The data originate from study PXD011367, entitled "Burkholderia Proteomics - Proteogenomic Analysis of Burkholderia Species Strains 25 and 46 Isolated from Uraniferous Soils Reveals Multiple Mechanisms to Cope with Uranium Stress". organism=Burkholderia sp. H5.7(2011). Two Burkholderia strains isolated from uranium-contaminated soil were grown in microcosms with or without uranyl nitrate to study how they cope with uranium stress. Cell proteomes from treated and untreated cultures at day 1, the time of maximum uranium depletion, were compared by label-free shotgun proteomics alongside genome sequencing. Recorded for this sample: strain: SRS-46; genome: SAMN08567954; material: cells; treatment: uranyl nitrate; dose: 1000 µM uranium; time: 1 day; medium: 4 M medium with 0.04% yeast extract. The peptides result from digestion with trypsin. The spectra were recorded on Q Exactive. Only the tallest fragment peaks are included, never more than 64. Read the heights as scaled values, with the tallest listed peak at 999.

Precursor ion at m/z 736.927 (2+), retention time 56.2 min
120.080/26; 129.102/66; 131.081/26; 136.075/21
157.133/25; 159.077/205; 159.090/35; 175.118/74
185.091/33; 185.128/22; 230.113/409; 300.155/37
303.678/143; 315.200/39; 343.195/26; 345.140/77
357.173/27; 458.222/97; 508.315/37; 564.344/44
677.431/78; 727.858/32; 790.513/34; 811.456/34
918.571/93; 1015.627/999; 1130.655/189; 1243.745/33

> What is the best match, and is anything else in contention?
TGALDPGAILYLLR
Chance of being right: 99%

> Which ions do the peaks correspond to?
131.08  a2+
136.08  imm Y
157.13  int. AL-CO
159.08  b2+
175.12  y1+
185.13  int. AL
230.11  b3+
300.16  int. ALD
315.20  a4+
343.20  b4+
357.17  int. GALD
458.22  b5+
508.32  y9++
564.34  y4+
677.43  y5+
790.51  y6+
918.57  y8+
1015.63  y9+
1130.66  y10+
1243.75  y11+

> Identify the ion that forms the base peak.
The peak at m/z 1015.627 is the ion y9+, which here means the last 9 residues (PGAILYLLR), charge 1+.